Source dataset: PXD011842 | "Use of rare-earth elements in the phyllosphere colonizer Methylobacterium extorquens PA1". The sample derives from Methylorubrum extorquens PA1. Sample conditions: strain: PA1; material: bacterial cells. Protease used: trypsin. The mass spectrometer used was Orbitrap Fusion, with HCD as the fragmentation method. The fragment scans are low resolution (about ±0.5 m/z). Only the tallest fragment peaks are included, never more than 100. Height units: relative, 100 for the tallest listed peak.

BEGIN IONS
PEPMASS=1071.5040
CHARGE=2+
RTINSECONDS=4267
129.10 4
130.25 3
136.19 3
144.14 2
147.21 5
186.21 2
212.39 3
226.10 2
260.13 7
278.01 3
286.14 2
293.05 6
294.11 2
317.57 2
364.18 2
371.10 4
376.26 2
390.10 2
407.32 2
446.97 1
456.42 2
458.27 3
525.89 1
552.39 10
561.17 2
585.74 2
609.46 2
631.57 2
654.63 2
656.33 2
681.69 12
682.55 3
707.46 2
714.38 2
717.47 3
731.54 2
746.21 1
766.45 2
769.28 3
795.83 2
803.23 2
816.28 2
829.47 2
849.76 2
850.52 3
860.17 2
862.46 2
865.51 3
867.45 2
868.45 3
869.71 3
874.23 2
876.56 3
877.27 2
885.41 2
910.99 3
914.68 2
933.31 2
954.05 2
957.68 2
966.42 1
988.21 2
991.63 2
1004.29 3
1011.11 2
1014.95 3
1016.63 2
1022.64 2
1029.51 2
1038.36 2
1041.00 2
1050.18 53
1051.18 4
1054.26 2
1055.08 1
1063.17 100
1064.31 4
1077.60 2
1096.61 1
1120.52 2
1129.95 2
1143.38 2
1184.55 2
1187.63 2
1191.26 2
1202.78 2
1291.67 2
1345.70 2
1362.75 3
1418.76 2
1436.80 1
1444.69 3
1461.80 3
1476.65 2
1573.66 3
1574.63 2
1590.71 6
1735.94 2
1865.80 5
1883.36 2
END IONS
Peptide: [+43.0058]-AYEAEVEREGNAVEYEIK
Posterior probability: 80%
Peak assignments:
m/z 129.10: y1-H2O
m/z 136.19: immonium Y
m/z 147.21: y1
m/z 278.01: b2
m/z 407.32: b3
m/z 552.39: y4
m/z 654.63: y11++
m/z 681.69: y5 or b12++
m/z 1345.70: b12-NH3
m/z 1362.75: b12
m/z 1444.69: b13-NH3
m/z 1461.80: b13
m/z 1573.66: b14-NH3
m/z 1574.63: b14-NH3 isotope
m/z 1590.71: b14
m/z 1865.80: b16-NH3